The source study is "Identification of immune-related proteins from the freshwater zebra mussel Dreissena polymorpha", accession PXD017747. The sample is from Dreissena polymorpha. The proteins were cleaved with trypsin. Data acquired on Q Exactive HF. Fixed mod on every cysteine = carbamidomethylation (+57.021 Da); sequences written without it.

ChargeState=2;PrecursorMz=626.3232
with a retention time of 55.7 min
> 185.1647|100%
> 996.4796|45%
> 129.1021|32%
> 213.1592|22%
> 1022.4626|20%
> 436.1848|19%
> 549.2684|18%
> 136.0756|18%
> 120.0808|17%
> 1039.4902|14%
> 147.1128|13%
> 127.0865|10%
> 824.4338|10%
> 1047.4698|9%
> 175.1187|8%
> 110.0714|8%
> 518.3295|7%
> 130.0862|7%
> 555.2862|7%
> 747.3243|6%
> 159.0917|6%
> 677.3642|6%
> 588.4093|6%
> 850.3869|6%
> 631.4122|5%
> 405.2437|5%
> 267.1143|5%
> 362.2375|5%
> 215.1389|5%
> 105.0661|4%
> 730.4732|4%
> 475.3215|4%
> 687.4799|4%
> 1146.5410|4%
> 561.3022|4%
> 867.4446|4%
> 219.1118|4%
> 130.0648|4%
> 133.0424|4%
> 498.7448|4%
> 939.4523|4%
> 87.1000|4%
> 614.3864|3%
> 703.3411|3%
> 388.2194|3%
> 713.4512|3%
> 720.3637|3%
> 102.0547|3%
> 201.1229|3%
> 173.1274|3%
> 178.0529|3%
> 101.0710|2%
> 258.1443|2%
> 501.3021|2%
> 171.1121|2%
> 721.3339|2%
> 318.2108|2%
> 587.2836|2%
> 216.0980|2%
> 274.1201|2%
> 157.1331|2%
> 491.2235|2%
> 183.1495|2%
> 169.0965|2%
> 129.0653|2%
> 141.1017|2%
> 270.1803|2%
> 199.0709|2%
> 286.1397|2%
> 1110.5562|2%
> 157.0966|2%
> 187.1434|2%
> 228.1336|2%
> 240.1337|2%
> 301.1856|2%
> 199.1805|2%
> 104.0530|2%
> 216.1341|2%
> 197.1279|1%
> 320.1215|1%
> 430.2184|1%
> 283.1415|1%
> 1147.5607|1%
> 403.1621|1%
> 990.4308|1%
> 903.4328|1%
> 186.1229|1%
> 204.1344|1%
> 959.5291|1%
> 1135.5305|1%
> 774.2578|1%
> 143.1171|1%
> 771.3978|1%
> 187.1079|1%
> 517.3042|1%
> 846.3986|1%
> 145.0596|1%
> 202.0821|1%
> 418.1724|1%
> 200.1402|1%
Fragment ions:
147.1128 y1 +K
436.1848 y3 +CE
549.2684 y4 +L
677.3642 y5 +K
824.4338 y6 +F
939.4523 y7 +D
996.4796 y8 +G
498.7448 y8²⁺
555.2862 y9²⁺ +I
129.1021 y1-H2O
130.0862 y1-NH3
258.1443 y2-H2O
418.1724 y3-H2O
286.1397 internal IGD
320.1215 internal GDF
403.1621 internal LCE
102.0547 E immonium
120.0808 F immonium
133.0424 C(cam) immonium
Best match: (carb)-VIGDFKLCEK (prob. 50%); or VIGDFK(carb)LCEK (prob. 40%)
Observed mass: 1250.632 Da